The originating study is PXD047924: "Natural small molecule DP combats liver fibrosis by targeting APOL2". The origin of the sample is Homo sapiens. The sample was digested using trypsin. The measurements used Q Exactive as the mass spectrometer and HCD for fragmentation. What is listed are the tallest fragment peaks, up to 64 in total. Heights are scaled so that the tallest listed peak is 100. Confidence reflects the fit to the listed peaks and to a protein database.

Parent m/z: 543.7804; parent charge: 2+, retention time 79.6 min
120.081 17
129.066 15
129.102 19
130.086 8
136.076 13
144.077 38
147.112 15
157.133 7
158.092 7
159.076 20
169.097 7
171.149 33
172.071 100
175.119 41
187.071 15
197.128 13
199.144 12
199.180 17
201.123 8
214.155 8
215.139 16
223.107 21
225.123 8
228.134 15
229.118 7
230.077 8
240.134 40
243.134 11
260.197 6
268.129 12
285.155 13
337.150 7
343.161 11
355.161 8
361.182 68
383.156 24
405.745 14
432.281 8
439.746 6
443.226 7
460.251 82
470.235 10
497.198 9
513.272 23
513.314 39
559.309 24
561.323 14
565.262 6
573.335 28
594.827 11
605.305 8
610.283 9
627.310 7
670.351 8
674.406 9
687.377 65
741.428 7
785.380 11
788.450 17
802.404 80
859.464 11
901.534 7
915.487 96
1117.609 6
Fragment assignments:
144.077 → a1
158.092 → y1-NH3
159.076 → int(GE-CO)
172.071 → b1
175.119 → y1
187.071 → int(GE)
201.123 → int(LD-CO)
228.134 → int(NI)
229.118 → int(LD)
230.077 → int(DN)
268.129 → b2-NH3
285.155 → b2
343.161 → int(LDN)
361.182 → y3
383.156 → b3-NH3
443.226 → y4-NH3
460.251 → y4
497.198 → b4-NH3
573.335 → y5
610.283 → b5-NH3
627.310 → b5
670.351 → y6-NH3
687.377 → y6
785.380 → y7-NH3
802.404 → y7
915.487 → y8
Sequence: [Carbamyl]-QLDNIVGER
Estimated confidence: 85%
PTMs: carbamylation on the N-terminus
Elemental formula: C44H75N15O17
Theoretical neutral mass: 1085.5465 Da
Error: -0.3 ppm
Backbone bonds with an ion: 7 of 8
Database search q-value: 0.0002
Taxon: Homo sapiens
Residues whose order the peaks leave open: G7-E8